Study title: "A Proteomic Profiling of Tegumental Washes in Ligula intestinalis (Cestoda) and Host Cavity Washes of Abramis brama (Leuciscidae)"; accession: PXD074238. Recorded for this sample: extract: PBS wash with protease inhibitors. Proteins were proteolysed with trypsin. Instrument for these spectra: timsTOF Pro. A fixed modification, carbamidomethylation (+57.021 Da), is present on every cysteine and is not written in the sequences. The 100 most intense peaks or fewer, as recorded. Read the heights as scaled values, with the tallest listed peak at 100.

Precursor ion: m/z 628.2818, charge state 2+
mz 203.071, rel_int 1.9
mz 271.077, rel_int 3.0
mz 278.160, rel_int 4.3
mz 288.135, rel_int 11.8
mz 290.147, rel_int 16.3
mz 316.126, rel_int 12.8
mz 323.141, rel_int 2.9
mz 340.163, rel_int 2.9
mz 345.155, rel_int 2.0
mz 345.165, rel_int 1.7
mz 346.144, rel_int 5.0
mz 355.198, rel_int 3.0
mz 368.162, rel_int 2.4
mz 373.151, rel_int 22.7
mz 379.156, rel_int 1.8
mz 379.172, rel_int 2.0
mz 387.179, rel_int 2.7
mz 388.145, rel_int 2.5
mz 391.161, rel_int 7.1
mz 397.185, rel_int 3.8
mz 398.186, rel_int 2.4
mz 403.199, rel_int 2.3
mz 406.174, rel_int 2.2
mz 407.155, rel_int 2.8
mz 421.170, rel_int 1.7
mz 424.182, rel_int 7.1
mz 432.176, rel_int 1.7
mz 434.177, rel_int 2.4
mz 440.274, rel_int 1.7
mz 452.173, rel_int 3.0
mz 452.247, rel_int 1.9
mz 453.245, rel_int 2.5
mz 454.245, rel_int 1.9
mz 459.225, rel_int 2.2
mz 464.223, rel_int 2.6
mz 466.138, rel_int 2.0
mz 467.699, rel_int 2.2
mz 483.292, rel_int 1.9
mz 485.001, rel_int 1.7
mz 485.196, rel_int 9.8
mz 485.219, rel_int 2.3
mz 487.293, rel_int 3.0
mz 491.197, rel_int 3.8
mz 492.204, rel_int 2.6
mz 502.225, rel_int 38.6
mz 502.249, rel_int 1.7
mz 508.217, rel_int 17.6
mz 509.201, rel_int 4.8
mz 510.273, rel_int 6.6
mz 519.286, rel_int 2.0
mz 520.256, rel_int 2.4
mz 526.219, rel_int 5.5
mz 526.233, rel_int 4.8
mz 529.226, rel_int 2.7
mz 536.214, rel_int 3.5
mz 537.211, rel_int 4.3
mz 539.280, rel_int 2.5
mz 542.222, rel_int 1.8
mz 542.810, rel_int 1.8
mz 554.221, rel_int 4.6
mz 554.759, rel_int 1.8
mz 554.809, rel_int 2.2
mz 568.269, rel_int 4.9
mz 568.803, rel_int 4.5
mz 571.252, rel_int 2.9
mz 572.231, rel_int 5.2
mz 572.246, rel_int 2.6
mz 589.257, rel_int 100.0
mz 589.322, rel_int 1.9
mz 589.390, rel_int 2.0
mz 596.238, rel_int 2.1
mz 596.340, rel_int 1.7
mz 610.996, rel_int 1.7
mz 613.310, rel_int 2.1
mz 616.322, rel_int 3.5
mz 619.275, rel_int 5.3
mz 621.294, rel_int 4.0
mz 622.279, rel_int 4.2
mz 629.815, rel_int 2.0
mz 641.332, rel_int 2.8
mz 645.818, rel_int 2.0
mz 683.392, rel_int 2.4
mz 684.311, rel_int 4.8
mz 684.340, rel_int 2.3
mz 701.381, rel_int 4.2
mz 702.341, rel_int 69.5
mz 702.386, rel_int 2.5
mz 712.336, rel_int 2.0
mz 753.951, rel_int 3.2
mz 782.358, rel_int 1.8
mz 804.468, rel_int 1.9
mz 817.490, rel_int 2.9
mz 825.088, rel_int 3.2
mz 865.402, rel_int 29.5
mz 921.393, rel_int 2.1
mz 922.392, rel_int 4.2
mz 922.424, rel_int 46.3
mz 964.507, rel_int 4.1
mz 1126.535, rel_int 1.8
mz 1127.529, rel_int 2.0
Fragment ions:
290.147	y2
316.126	b3-H2O
368.162	internal FGY
373.151	b4-H2O
388.145	y3-NH3
391.161	b4
485.196	y4-NH3
502.225	y4
526.233	a5
536.214	b5-H2O
554.221	b5
554.759	y10-H2O(2+)
571.252	y5-H2O
572.231	y5-NH3
589.257	y5
619.275	precursor-H2O(2+)
702.341	y6
865.402	y7
922.424	y8
Suggested sequence: EGFGYLSPDDR
Match confidence: 0.99
PTMs: none
Formula: C55H78N14O20
Monoisotopic mass: 1254.5517 Da
Neutral mass: 1254.549 Da
Residues the ladder does not order: E1-F3, P8-D9, D10-R11